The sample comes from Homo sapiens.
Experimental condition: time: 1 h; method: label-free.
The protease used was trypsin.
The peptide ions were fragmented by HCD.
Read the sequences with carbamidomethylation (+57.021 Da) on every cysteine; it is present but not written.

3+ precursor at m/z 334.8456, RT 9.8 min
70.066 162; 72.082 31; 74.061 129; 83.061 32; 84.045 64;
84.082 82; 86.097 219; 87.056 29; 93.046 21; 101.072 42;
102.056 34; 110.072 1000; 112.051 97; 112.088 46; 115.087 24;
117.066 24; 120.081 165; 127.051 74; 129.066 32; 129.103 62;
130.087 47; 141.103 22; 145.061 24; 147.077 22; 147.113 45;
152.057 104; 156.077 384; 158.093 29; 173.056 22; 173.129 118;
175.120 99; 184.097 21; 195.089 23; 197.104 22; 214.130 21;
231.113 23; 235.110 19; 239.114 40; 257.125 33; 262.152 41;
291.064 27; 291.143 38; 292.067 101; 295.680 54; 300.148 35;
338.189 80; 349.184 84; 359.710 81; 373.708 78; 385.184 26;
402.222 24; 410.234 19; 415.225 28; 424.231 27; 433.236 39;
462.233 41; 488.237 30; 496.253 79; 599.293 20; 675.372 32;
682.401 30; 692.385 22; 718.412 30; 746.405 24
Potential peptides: {"HGRPGIGATH": "very strong"}
Chemical formula: C42H67N17O12
Precursor error: -0.5 ppm
Explained intensity: 54%
Bond coverage: 6 of 9
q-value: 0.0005
Organism: Homo sapiens
Precursor neutral mass: 1001.515 Da
Specificity: one end was not made by the enzyme
Annotated peaks:
70.07 P immonium
74.06 T immonium
86.10 L/I immonium
110.07 H immonium
112.09 R-NH3 immonium
129.07 y2^2
156.08 y1
195.09 b2
214.13 int. GR
239.11 y2-H2O
257.13 y2
338.19 b7^2
373.71 b8^2
385.18 y4
415.23 b9-H2O^2
424.23 b9^2
433.24 y9^2
488.24 b5-NH3
675.37 b7
718.41 a8
746.41 b8